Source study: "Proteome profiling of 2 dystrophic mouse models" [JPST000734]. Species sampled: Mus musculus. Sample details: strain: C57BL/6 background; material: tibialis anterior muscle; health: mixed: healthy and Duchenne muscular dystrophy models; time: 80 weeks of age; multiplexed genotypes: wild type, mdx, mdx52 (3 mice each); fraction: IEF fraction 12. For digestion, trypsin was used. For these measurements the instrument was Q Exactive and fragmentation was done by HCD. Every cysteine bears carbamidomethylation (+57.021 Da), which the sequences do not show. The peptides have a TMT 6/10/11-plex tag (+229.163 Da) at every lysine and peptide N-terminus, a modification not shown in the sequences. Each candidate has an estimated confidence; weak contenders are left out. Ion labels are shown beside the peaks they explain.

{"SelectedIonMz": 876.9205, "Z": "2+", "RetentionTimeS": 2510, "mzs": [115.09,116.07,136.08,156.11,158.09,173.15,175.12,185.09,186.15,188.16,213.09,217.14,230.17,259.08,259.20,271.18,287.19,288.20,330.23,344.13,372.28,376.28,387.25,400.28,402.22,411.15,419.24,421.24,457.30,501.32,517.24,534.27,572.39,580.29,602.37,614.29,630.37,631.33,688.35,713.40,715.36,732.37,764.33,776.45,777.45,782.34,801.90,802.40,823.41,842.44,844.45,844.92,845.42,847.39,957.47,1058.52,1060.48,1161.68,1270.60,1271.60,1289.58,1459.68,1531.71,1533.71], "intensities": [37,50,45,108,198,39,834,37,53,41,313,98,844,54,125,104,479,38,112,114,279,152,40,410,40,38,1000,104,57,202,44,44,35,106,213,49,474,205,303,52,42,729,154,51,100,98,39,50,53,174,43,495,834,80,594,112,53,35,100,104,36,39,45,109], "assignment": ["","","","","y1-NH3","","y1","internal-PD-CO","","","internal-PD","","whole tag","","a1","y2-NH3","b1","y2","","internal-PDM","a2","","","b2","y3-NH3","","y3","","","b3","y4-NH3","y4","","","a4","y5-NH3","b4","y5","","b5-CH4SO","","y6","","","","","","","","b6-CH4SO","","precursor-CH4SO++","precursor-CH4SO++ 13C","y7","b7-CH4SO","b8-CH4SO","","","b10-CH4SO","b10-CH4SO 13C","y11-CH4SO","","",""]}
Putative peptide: GLTEM[+15.9949]EDTPDMLR
ID confidence: secure, 99%
Modifications: oxidation on M5 | Monoisotopic mass: 1751.8273 Da | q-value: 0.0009 | Observed mass: 1751.826 Da | Order not shown by the fragments: M5-E6